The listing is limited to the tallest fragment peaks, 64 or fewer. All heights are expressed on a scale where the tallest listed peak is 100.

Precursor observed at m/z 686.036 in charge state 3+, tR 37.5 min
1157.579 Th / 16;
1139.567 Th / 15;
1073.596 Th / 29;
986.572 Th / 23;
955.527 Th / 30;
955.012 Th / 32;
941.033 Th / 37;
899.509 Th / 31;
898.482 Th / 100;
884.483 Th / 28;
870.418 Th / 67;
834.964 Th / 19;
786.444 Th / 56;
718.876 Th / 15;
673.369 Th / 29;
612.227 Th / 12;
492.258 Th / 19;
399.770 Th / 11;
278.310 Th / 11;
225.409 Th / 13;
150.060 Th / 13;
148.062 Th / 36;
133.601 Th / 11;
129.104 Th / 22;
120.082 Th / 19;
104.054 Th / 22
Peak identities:
| m/z | ion |
|---|---|
| 148.062 | y(1) |
| 673.369 | y(5) |
| 786.444 | y(6) |
| 986.572 | y(8) |
| 1073.596 | y(9) |
| 870.418 | b(7) |
| 492.258 | b(8)²⁺ |
| 1157.579 | b(10) |
| 898.482 | b(15)²⁺ |
| 955.012 | b(16)²⁺ |
| 1139.567 | b(10)-H2O |
| 104.054 | imm M |
Top hit: MNLRPEEISSIIRQQIE (confidence 99%)
Mods: none
Molecular formula: C87H150N26O29S
Intensity explained: 62%
Protein match: ATP synthase subunit alpha (atpA, A0A6N7IV09)
Position in protein: 1-17
Observed mass: 2055.086 Da
Cleavage: one end was not made by the enzyme
Residues whose order the peaks leave open: M1-E7, R13-Q15

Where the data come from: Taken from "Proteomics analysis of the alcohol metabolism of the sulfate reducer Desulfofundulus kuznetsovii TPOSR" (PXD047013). This sample is of Desulfofundulus sp. TPOSR origin. Digestion: trypsin. Instrument = Orbitrap Exploris 480; fragmentation = HCD.